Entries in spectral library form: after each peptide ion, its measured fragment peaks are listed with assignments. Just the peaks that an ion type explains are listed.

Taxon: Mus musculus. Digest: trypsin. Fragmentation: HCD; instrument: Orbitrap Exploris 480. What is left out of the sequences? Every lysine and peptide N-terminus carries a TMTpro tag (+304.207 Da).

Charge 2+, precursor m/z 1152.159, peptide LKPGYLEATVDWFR
112.087	2	immonium R-NH3
158.093	4	y1-NH3
159.092	4	immonium W
175.119	26	y1
305.161	6	y2-NH3
305.214	22	tag ion
318.145	2	int PGY
322.188	5	y2
390.304	11	a1
418.299	22	b1
491.241	4	y3-NH3
508.267	100	y3
560.272	3	y9-NH3++
606.268	4	y4-NH3
623.294	7	y4
631.310	2	int PGYLEA
705.438	5	b7++
722.363	4	y5
740.956	4	b8++
782.474	4	b9-H2O++
791.481	5	b9++
822.607	10	a2
823.412	4	y6
850.602	33	b2
894.448	24	y7
898.528	11	b11++
943.512	8	y13++
1023.492	5	y8
1136.576	6	y9
1143.150	2	precursor-H2O++
1167.739	2	b5
1280.825	2	b6
1299.639	4	y10
1356.658	5	y11
1409.865	3	b7
1453.713	54	y12
1796.047	5	b11
1886.016	7	y13
Match confidence: confident, 99%

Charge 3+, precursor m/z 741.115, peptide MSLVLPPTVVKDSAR
158.093	8	y1-NH3
175.119	32	y1
183.150	9	int LP-CO
201.124	10	int SL
211.144	7	int LP
300.192	7	int SLV
305.214	27	tag ion
333.188	39	y3
408.260	8	a1
436.256	25	b1
505.277	7	b2-H2O
523.288	34	b2
608.378	14	a3
618.362	8	b3-H2O
636.373	76	b3
638.883	12	y9++
687.409	55	y10++
707.447	11	a4
735.442	92	b4
743.952	7	y11++
848.526	45	b5
979.590	7	y6
1276.757	34	y9
1356.787	9	y10-NH3
1373.810	100	y10
1486.895	20	y11
1585.963	8	y12
Match confidence: confident, 99%

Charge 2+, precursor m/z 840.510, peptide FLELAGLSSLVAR
112.088	15	immonium R-NH3
120.081	54	immonium F
158.093	12	y1-NH3
175.119	100	y1
229.130	13	y2-NH3
243.135	14	int LE
246.157	10	y2
305.215	74	tag ion
345.225	10	y3
424.289	37	a1
452.284	80	b1
458.310	14	y4
545.341	16	y5
565.369	41	b2
632.374	15	y6
694.413	77	b3
802.482	41	y8
807.497	39	b4
873.518	58	y9
878.535	30	b5
935.556	65	b6
986.602	91	y10
1048.643	13	b7
1097.633	10	y11-H2O
1115.644	48	y11
1204.696	15	b9-H2O
1228.730	76	y12
Match confidence: confident, 99%

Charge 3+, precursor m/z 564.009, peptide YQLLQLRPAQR
101.072	23	immonium Q
112.087	18	immonium R-NH3
136.076	36	immonium Y
158.093	12	y1-NH3
175.119	95	y1
214.155	8	int QL-CO
242.150	15	int QL
285.168	9	y2-H2O
297.156	10	int PAQ
303.178	8	y2
355.235	10	int QLL
454.241	33	y4-NH3
468.278	41	b1
471.268	100	y4
596.338	74	b2
610.343	28	y5-NH3
611.874	12	y10++
709.423	54	b3
723.428	43	y6-NH3
822.506	16	b4
851.487	63	y7-NH3
868.512	9	y7
964.571	50	y8-NH3
981.597	12	y8
1077.655	39	y9-NH3
1205.713	38	y10-NH3
Match confidence: confident, 99%